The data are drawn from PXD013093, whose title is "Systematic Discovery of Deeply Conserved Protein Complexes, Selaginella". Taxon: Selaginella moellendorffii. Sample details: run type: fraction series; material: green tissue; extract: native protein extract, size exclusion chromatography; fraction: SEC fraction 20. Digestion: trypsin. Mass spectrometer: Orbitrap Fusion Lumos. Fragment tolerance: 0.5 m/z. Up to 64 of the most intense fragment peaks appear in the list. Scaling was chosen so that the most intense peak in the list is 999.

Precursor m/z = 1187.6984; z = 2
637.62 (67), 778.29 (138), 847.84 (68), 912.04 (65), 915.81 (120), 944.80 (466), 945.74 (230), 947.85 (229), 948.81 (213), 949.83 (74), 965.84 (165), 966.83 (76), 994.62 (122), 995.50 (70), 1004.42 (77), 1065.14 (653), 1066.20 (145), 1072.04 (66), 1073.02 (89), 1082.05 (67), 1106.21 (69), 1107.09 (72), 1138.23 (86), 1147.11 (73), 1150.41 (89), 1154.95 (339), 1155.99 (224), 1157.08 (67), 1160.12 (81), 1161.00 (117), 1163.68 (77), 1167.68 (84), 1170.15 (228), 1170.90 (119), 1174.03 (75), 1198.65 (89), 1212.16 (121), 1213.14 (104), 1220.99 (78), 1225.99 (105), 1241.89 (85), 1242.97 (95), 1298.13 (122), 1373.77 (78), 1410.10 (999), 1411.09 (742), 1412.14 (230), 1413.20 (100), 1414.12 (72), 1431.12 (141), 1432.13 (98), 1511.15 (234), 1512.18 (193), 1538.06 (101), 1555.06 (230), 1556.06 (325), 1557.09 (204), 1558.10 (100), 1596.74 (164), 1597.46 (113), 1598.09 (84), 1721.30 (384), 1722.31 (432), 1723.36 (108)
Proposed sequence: LVILNTPLTPSAPLPGLFNQLR (90%)
Mods: none; Precursor error: +1.6 ppm; Measured neutral mass: 2373.382 Da; Order not fixed by the main ion series: L1-V2, I3-T6, P7-T9, P10-S11, P13-L14, P15-R22
Peak labels: y8 at 944.80 | y10 +PL at 1154.95 | y11 +A at 1225.99 | y13 +PS at 1410.10 | y16 +PLT at 1721.30 | y20 2+ at 1082.05 | b9 at 965.84 | b12 +PSA at 1220.99 | b14 +PL at 1431.12 | y20-H2O 2+ at 1073.02 | b6-NH3 at 637.62 | b9-H2O at 947.85 | y14 or b15-NH3 at 1511.15 | y8 M+1 at 945.74 | b9 M+1 at 966.83 | y10 M+1 at 1155.99 | y13 M+1 at 1411.09 | b14 M+1 at 1432.13 | y16 M+1 at 1722.31